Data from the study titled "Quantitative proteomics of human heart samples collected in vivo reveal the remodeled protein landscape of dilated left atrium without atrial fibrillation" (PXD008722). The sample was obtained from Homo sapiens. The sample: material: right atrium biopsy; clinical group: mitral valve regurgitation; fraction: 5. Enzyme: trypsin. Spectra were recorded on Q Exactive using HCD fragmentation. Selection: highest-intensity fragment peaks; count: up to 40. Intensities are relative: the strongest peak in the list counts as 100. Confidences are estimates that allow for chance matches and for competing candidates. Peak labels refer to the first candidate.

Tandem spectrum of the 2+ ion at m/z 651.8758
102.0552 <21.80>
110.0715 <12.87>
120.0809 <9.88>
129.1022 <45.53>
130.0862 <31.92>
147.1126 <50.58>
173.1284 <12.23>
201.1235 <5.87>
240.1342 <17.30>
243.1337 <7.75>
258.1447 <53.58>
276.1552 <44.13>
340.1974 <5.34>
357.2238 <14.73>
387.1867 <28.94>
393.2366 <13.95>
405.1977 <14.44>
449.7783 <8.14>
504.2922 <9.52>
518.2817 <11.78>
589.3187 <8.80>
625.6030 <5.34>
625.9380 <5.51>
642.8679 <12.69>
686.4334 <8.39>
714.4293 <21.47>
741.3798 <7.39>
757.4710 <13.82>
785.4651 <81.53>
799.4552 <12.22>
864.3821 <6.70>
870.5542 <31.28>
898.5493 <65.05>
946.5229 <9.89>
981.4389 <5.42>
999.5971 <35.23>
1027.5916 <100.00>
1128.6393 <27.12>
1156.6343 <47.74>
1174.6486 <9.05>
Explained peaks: 1027.5916 is b9, 785.4651 is b7, 898.5493 is b8, 258.1447 is y2-18, 147.1126 is y1, 1156.6343 is b10, 129.1022 is y1-18, 276.1552 is y2, 999.5971 is a9, 130.0862 is y1-17, 870.5542 is a8, 387.1867 is y3-18, 1128.6393 is a10, 102.0552 is imm(E), 714.4293 is b6, 357.2238 is b3, 405.1977 is y3, 393.2366 is b7^2, 757.4710 is a7, 642.8679 is precursor-18^2, 173.1284 is a2, 799.4552 is y7, 518.2817 is y4, 946.5229 is y8, 120.0809 is imm(F), 504.2922 is b4, 589.3187 is y5, 686.4334 is a6, 449.7783 is b8^2, 243.1337 is int. LE, 201.1235 is b2, 340.1974 is b3-17
Top candidate: SLRFPLALEEK - 99%
PTMs: none
Chemical formula: C60H99N15O17
Theoretical neutral mass: 1301.7343 Da
Error: +2.1 ppm
Backbone bonds with an ion: 8 of 10
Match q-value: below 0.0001
Measured neutral mass: 1301.737 Da
Order taken from the database: S1-L2, P5-L6